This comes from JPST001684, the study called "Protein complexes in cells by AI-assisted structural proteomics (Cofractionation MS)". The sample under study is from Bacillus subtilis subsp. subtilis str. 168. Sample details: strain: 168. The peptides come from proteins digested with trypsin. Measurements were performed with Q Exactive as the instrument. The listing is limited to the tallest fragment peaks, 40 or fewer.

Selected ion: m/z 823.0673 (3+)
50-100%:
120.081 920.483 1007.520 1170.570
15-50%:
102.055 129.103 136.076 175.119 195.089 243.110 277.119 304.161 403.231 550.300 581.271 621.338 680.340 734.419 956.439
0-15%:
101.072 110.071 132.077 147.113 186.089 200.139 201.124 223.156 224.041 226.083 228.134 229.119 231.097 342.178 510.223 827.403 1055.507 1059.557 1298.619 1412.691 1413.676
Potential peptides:
* GHDSIAVFEVNQYSGELAFVER - 99%
Elemental formula: C110H163N29O36 | Precursor error: -0.6 ppm | Share of listed intensity explained: 85% | Cleavages seen: 17 of 21 | Source protein: 6-phosphogluconolactonase (pgl, O34499) | Position in protein: 265-286 | Protein's organism: Bacillus subtilis | Neutral mass: 2466.180 Da
Annotation: 175.119 = y1 +R; 304.161 = y2 +E; 403.231 = y3 +V; 550.300 = y4 +F; 621.338 = y5 +A; 734.419 = y6 +L; 920.483 = y8 +GE; 1007.520 = y9 +S; 1170.570 = y10 +Y; 1298.619 = y11 +Q; 1412.691 = y12 +N; 195.089 = b2 +GH; 510.223 = b5 +DSI; 581.271 = b6 +A; 680.340 = b7 +V; 827.403 = b8 +F; 956.439 = b9 +E; 1055.507 = b10 +V; 201.124 = SI internal; 229.119 = EV internal; 243.110 = NQ internal; 277.119 = FE internal; 342.178 = VNQ internal; 101.072 = immonium Q; 102.055 = immonium E; 110.071 = immonium H; 120.081 = immonium F; 136.076 = immonium Y